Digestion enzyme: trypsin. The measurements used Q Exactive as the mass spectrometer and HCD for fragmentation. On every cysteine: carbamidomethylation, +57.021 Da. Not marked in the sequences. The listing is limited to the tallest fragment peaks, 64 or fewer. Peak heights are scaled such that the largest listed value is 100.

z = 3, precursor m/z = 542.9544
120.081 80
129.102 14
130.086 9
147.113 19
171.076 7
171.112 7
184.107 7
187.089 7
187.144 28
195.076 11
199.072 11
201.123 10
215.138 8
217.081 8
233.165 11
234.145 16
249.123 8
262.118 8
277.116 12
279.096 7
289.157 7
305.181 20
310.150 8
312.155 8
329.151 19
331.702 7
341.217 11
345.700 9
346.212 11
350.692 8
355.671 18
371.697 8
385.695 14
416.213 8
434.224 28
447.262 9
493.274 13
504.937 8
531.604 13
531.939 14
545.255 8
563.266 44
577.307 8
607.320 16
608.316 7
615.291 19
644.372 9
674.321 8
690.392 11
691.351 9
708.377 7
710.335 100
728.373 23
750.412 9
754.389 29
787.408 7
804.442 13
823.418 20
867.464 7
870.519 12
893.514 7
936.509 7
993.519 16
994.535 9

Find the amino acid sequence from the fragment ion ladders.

The precursor is at m/z 542.9544, its charge is 3+, and its neutral mass is 1625.841 Da.

y-ion series, C-terminus onward, starting at 19.018 (water plus a proton):
y1 147.113: +128.095 = K
y2 234.145: +87.032 = S
y3 305.181: +71.036 = A
y4 434.224: +129.043 = E
y5 563.266: +129.042 = E
y6 710.335: +147.069 = F
y7 823.418: +113.083 = L/I
y8 936.509: +113.091 = L/I
y9 993.519: +57.010 = G
Intact peptide (MH+) less the final y ion: 633.33 = a gap of unknown composition

b series from the N-terminal end, starting value H+ (1.007):
b ion 691.351: +690.344 = a gap of unknown composition
b ion 804.442: +113.091 = L/I

What the steps support is (633.33 Da)GLLFEEASK; they leave the rest open. L = Leu or Ile.

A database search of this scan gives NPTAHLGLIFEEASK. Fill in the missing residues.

633.33 Da is NPTAHL, whose residues add up to 633.323.
The whole peptide comes to 1625.841 Da, against 1625.841 measured.

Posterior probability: 0.99
Interpreted peaks:
147.11 → y1
234.15 → y2
305.18 → y3
434.22 → y4
563.27 → y5
710.34 → y6
355.67 → y6^2
823.42 → y7
936.51 → y8
993.52 → y9
708.38 → y13^2
504.94 → y14^3
691.35 → b7
804.44 → b8
129.10 → y1-18
130.09 → y1-17
416.21 → y4-18
545.26 → y5-18
195.08 → b2-17
674.32 → b7-17
787.41 → b8-17
184.11 → a2
171.11 → int(LG)
249.12 → int(FE-28)
277.12 → int(FE)
310.15 → int(TAH)
577.31 → int(PTAHLG)
120.08 → immonium F